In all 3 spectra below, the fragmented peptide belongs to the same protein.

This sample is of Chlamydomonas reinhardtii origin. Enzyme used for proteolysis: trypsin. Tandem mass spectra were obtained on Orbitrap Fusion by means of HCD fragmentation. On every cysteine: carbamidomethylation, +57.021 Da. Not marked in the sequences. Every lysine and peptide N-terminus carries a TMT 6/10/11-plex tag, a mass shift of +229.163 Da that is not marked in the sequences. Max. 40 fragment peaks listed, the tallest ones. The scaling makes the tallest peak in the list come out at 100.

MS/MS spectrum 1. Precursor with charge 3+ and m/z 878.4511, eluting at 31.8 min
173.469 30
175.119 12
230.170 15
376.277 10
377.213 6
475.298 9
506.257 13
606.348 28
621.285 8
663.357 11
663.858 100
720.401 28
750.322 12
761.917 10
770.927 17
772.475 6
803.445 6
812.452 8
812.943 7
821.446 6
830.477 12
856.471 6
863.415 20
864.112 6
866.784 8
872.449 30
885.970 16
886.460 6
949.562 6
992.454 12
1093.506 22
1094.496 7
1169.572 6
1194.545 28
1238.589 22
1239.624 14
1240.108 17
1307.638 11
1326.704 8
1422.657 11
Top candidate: KFTNFDDITTEIEDETTR - 0.99
Ion assignments: 175.119: y1, 230.170: intact tag, 377.213: y3, 475.298: b4^2, 506.257: y4, 606.348: b6^2, 621.285: y5, 663.858: b7^2, 720.401: b8^2, 750.322: y6, 761.917: b9-H2O^2, 770.927: b9^2, 812.452: b10-H2O^2, 812.943: b10-NH3^2, 821.446: b10^2, 863.415: y7, 872.449: prec-H2O^3, 885.970: b11^2, 992.454: y8, 1093.506: y9, 1194.545: y10, 1307.638: y11, 1326.704: b7, 1422.657: y12

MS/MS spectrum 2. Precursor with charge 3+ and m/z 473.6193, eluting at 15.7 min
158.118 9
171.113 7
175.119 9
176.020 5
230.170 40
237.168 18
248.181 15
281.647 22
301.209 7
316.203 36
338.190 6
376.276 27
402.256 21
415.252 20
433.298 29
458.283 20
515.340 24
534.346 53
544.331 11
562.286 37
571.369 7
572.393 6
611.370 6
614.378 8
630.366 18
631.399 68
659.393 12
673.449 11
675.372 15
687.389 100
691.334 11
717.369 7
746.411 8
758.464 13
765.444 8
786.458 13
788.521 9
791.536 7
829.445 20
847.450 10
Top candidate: GQM(ox)LATVPK - 0.99
Ion assignments: 230.170: intact tag, 237.168: y2^2, 376.276: y1, 415.252: b2, 562.286: b3, 572.393: y3, 611.370: b4-CH4SO, 673.449: y4, 675.372: b4, 746.411: b5, 829.445: b6-H2O, 847.450: b6

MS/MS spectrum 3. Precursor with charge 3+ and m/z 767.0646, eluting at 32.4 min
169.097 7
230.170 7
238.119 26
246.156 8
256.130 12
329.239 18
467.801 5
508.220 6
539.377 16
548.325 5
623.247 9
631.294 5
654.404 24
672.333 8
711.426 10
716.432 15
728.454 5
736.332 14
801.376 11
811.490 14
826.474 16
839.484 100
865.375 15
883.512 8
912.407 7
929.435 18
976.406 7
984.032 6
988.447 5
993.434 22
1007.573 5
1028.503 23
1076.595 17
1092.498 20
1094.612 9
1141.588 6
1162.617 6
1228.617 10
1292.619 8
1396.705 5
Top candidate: VPIDGQPASIVQELDDM(ox)AR - 0.99
Ion assignments: 169.097: internal-PA, 230.170: intact tag, 238.119: internal-PAS-H2O, 246.156: y2, 256.130: internal-PAS, 329.239: b1, 508.220: y4, 539.377: b3, 623.247: y5, 654.404: b4, 672.333: y6-CH4SO, 711.426: b5, 736.332: y6, 801.376: y7-CH4SO, 811.490: a6, 839.484: b6, 865.375: y7, 929.435: y8-CH4SO, 976.406: y8-NH3, 993.434: y8, 1007.573: b8, 1028.503: y9-CH4SO, 1076.595: b9-H2O, 1092.498: y9, 1094.612: b9, 1141.588: y10-CH4SO, 1228.617: y11-CH4SO, 1292.619: y11, 1396.705: y13-CH4SO

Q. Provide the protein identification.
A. Dynamin-related GTPase (CHLRE_05g245950v5, A0A2K3DS62).

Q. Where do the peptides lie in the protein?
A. KFTNFDDITTEIEDETTR (96-113), VPIDGQPASIVQELDDMAR (152-170), GQMLATVPK (555-563).

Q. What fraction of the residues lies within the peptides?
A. The protein has 628 residues and they cover 46 of them (7%).